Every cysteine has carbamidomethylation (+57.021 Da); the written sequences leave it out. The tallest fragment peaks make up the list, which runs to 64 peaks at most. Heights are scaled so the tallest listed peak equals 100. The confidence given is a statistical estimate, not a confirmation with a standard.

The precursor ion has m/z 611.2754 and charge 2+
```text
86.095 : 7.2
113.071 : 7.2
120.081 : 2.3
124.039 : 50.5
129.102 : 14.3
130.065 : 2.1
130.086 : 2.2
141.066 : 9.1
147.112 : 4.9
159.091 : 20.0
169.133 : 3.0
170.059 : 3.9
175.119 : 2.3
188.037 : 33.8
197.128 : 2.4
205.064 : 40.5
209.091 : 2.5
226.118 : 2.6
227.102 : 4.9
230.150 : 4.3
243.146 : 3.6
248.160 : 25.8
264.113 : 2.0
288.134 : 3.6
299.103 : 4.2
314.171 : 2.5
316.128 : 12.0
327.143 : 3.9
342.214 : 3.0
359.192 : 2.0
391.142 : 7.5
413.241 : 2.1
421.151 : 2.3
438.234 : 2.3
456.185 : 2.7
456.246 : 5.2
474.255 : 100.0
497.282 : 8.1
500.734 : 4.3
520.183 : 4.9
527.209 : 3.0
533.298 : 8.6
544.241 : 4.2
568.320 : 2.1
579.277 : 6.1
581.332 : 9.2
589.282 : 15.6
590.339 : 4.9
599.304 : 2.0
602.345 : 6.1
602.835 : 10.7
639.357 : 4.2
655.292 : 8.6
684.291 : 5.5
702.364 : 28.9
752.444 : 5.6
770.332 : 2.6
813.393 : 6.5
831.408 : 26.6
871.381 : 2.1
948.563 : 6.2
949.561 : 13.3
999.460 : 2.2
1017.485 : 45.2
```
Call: GM(ox)WEIDPETK [0.99]
PTMs: oxidation on M2
Theoretical neutral mass: 1220.5383 Da
Precursor error: -1.7 ppm
Share of listed intensity explained: 64%
Bond coverage: 7 of 9
Protein match: Arf-GAP domain-containing protein (SMACR_04786, A0A8S9A0T4)
Protein positions: 5-14
Organism: Sordaria macrospora
Observed mass: 1220.536 Da
Order not shown by the fragments: G1-M2, P7-E8
Peak annotations: y(1)+ +K 147.11; y(2)+ +T 248.16; y(4)+ +PE 474.26; y(5)+ +D 589.28; y(6)+ +I 702.36; y(7)+ +E 831.41; y(8)+ +W 1017.49; b(2)+ +GM(ox) 205.06; b(3)+ +W 391.14; b(4)+ +E 520.18; y(1)-H2O+ 129.10; y(1)-NH3+ 130.09; y(2)-H2O+ 230.15; y(3)-H2O+ 359.19; y(4)-H2O+ 456.25; y(7)-H2O+ 813.39; y(8)-NH3++ 500.73; b(2)-CH4SO+ 141.07; b(3)-CH4SO+ 327.14; b(4)-CH4SO+ 456.19; p-CH4SO++ 579.28; PE-H2O internal 209.09; PE internal 227.10; WE-CO internal 288.13; WE internal 316.13; WEID internal 544.24; imm. L/I 86.10; imm. W 159.09

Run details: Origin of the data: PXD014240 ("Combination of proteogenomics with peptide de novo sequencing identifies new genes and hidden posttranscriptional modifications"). Organism of origin: Sordaria macrospora. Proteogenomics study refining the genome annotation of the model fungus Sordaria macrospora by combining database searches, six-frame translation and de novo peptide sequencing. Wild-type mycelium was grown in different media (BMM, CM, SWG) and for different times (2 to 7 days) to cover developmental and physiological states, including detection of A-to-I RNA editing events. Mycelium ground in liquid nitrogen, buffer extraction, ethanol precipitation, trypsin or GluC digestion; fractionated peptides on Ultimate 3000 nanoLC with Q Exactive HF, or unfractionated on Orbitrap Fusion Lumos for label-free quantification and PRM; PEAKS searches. Protein cleavage by trypsin.